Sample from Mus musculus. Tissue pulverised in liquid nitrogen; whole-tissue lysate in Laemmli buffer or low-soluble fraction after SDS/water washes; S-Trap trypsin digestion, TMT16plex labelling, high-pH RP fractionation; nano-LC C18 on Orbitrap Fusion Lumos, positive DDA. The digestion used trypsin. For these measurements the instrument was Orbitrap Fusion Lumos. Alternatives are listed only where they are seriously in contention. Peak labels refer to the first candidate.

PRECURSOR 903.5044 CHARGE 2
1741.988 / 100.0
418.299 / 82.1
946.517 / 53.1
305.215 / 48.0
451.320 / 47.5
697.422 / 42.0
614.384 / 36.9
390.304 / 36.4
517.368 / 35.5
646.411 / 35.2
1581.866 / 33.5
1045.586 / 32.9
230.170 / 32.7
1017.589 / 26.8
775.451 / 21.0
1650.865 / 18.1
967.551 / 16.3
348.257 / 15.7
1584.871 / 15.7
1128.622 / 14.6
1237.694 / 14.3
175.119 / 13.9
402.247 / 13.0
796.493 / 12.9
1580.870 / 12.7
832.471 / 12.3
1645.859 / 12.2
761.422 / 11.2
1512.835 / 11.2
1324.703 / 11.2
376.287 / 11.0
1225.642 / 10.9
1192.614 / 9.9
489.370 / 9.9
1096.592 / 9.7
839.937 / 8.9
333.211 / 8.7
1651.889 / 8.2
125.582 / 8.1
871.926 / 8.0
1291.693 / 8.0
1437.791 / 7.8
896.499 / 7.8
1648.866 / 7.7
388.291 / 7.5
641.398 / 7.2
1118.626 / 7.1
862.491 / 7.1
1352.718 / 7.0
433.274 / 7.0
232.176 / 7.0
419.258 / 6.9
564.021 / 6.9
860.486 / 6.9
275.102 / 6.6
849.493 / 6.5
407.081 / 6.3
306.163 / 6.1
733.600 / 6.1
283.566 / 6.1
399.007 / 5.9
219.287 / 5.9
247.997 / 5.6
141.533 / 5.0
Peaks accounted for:
* 418.299 = b1
* 946.517 = b6
* 305.215 = intact tag
* 451.320 = y1
* 697.422 = y3-CH4SO
* 614.384 = y2
* 390.304 = a1
* 517.368 = b2
* 646.411 = b3
* 1045.586 = b7
* 1017.589 = a7
* 775.451 = b4
* 967.551 = y6-CH4SO
* 1128.622 = b8-CH4SO
* 796.493 = y4-CH4SO
* 832.471 = b5
* 761.422 = y3
* 1324.703 = y9-CH4SO
* 1225.642 = y8-CH4SO
* 1192.614 = b8
* 489.370 = a2
* 1096.592 = y7-CH4SO
* 1291.693 = b9-CH4SO
* 860.486 = y4
Best candidate: (tmtpro)-LVEEGNVM(ox)YK(tmtpro) (very high)
Modified residues: a TMTpro tag on the N-terminus, oxidation on M8 and a TMTpro tag on K10; Molecular formula: C68[13C]14H134N14[15N]4O24S; Monoisotopic mass: 1804.9890 Da; Organism: Mus musculus; Precursor neutral mass: 1804.994 Da